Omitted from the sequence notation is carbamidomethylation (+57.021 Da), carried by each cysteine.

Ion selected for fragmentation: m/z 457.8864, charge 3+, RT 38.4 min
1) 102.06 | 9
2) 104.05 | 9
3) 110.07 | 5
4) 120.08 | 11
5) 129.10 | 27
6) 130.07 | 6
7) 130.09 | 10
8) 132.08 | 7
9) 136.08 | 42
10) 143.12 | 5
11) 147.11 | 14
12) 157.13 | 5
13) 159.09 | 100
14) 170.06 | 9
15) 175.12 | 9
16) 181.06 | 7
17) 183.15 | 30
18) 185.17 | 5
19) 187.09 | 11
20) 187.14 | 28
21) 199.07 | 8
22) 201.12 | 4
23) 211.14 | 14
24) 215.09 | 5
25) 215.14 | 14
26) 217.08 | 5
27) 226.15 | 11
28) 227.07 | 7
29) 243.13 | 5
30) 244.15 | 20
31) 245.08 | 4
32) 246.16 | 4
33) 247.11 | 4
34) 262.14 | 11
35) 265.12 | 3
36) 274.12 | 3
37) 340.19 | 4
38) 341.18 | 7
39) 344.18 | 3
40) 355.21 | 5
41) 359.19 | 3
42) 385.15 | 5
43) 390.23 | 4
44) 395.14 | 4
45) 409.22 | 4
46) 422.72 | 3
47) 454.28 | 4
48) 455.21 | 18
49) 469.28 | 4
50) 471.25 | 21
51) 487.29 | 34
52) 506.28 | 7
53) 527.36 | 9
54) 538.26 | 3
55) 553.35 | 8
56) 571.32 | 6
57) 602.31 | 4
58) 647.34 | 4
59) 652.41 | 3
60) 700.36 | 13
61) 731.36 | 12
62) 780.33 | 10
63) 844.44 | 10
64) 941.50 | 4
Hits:
- EDWPLEDPKDK, 99%
Calculated monoisotopic mass: 1370.6354 Da; Precursor mass error: +1.4 ppm; Explained intensity: 48%; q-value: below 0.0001; Order not fixed by the main ion series: E1-D2
Explained peaks:
159.09	immonium W
487.29	y4
129.10	y1-H2O
471.25	y8 2+
244.15	y4 2+
455.21	PLED internal
147.11	y1
731.36	y6
262.14	y2
844.44	y7
130.09	y1-NH3
102.06	a1
227.07	b2-H2O
341.18	DPK internal
217.08	a2
941.50	y8
602.31	y5
469.28	y4-H2O
390.23	y3
245.08	b2
340.19	PLE internal
422.72	y7 2+

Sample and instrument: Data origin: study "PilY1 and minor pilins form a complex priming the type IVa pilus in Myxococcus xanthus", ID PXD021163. Species of origin: Myxococcus xanthus DK 1622. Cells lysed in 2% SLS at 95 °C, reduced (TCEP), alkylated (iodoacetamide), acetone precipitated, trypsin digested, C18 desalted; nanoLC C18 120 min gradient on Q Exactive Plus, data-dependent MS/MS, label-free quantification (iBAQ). Recorded for this sample: strain: DK1622 derivative. The proteins had been digested by trypsin.